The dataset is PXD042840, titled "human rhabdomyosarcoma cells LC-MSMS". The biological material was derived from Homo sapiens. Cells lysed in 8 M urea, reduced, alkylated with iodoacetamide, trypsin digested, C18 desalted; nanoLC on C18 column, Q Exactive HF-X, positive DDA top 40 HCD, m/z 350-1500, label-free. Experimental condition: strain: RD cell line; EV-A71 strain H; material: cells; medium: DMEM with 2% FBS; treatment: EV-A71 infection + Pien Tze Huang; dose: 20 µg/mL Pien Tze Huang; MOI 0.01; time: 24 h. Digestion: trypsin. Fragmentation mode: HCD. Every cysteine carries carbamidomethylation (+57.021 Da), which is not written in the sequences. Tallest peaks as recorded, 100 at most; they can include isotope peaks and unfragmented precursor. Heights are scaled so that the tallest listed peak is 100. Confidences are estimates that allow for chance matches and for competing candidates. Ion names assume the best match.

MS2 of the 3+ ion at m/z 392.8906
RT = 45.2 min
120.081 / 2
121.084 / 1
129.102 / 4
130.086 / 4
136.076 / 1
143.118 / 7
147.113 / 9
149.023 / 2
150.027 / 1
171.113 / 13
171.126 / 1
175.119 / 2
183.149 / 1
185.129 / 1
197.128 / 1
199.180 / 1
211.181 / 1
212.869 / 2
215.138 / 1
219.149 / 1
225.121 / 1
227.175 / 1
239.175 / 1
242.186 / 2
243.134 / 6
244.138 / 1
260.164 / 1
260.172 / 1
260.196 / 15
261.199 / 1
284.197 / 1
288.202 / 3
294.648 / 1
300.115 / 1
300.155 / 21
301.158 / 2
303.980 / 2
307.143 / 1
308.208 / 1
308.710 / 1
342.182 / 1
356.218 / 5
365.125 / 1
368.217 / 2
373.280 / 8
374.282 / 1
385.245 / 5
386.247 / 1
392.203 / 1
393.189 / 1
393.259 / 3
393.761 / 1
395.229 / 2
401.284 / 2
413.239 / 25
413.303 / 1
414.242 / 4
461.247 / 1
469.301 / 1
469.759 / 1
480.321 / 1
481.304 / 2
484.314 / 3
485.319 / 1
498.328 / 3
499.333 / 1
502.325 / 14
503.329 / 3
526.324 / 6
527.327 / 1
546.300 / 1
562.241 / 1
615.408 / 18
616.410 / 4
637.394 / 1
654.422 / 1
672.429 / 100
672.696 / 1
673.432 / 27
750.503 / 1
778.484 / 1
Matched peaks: 175.119 (y1+), 288.202 (y2+), 401.284 (y3+), 502.325 (y4+), 615.408 (y5+), 308.208 (y5++), 778.484 (y6+), 260.164 (y6+++), 562.241 (b4+), 484.314 (y4-H2O+), 120.081 (imm. F), 136.076 (imm. Y), 121.084 (imm. F isotope), 308.710 (y5++ isotope), 485.319 (y4-H2O+ isotope), 503.329 (y4+ isotope), 616.410 (y5+ isotope)
Putative peptide: NFHYITILR
Confidence in the match: 90%
Calculated mass: 1175.6451 Da
Matched intensity: 15%
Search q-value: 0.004
Protein match: Heparan-sulfate 6-O-sulfotransferase 2 (HS6ST2, Q96MM7)
Protein positions: 317-325
Species: Homo sapiens
Residues whose order the peaks leave open: N1-H3